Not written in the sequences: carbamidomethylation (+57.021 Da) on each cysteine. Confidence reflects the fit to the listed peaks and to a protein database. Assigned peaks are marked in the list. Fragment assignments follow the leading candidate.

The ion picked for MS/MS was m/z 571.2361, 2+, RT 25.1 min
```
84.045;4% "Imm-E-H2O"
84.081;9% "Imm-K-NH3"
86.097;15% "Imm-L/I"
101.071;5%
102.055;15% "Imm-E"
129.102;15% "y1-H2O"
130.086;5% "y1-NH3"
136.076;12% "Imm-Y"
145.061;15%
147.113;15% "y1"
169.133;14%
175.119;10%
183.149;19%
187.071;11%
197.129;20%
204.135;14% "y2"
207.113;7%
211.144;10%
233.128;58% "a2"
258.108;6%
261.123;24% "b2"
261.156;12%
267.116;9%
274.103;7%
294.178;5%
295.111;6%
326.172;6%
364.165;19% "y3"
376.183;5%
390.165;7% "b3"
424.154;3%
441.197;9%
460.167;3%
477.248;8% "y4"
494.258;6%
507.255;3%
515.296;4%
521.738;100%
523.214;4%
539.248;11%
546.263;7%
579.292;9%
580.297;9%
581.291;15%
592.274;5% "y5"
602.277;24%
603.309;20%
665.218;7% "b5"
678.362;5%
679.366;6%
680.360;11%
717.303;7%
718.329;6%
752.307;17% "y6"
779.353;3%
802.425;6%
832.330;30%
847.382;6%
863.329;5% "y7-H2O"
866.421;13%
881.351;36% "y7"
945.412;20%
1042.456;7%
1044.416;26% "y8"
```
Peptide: PYECDICGK (85%)
Mods: only the fixed ones
Molecular formula: C47H72N12O17S2
Monoisotopic mass: 1140.4580 Da
Precursor neutral mass: 1140.458 Da

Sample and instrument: The sample was sourced from Homo sapiens. The sample: strain: U2OS; treatment: hydroxyurea; time: 2 h; extract: His10-SUMO-2 conjugate purification (denaturing). Cleavage enzyme: trypsin. Peptides were fragmented with HCD.